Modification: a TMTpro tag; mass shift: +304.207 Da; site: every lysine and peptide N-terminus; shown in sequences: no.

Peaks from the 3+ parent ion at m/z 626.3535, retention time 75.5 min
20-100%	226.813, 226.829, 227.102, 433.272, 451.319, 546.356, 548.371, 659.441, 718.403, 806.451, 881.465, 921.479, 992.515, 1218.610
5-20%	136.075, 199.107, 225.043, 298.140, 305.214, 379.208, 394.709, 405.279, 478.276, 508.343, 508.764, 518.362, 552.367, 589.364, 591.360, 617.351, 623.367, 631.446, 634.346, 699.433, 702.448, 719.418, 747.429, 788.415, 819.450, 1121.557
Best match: QILPEAN(deam)SQIVGFR (99%)
Modified residues: deamidation on N7; Matched intensity: 57%; Cleavages seen: 11 of 13; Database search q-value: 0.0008; Precursor neutral mass: 1876.039 Da; Order not fixed by the main ion series: G12-R14
Labelled peaks: PE-CO internal at 199.107; PE internal at 227.102; PEA internal at 298.140; cleaved tag at 305.214; y3 at 379.208; a1 at 405.279; b1 at 433.272; y4 at 478.276; a2 at 518.362; b2 at 546.356; y5 at 591.360; a3 at 631.446; b3 at 659.441; y6 at 719.418; y7 at 806.451; y8 at 921.479; y9 at 992.515; y10 at 1121.557; y11 at 1218.610

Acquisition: Enzyme used for proteolysis: trypsin. Spectra from Orbitrap Fusion Lumos.